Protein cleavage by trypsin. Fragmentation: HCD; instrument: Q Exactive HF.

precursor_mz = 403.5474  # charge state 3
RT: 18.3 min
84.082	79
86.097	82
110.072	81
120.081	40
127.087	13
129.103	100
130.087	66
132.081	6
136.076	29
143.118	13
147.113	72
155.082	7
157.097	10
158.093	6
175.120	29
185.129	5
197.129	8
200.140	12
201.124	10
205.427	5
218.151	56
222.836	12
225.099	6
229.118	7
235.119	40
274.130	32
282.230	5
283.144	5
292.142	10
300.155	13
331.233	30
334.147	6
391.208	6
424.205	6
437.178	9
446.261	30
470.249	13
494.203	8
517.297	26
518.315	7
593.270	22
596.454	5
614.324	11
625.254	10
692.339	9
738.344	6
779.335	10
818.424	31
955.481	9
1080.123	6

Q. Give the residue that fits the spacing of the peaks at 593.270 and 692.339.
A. With a residue mass of 99.068, valine (V) matches the gap of 99.069.

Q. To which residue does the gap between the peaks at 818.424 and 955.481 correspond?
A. Difference 137.057, in line with histidine (H) (residue mass 137.059).

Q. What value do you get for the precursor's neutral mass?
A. A neutral mass of 1207.620 Da follows from (m/z − 1.00728) × 3.

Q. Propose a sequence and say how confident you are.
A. VGPHSDVADLAK
Estimated confidence: 99%

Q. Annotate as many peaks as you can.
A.
  84.08 K-NH3 immonium
  86.10 L/I immonium
  110.07 H immonium
  127.09 internal GP-CO
  129.10 a2
  130.09 y1-NH3
  147.11 y1
  155.08 internal GP
  157.10 b2
  185.13 internal LA
  200.14 y2-H2O
  201.12 y2-NH3
  218.15 y2
  225.10 internal HS
  229.12 internal DL
  235.12 internal PH
  292.14 internal GPH
  300.16 internal ADL
  331.23 y3
  391.21 b4
  437.18 internal PHSD
  446.26 y4
  517.30 y5
  593.27 b6
  692.34 b7
  818.42 y8
  955.48 y9

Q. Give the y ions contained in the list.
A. y1, y2, y3, y4, y5, y8 and y9.

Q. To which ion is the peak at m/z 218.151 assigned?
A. mz=218.151; ion=y2; description=the last 2 residues (AK), charge 1+

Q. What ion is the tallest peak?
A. Assignment for m/z 129.103: a2, i.e. the first 2 residues (VG), charge 1+, minus CO.

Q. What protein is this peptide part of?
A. Ornithine carbamoyltransferase, mitochondrial (SMACR_02389, A0A8S8ZQK0), residues 143 to 154.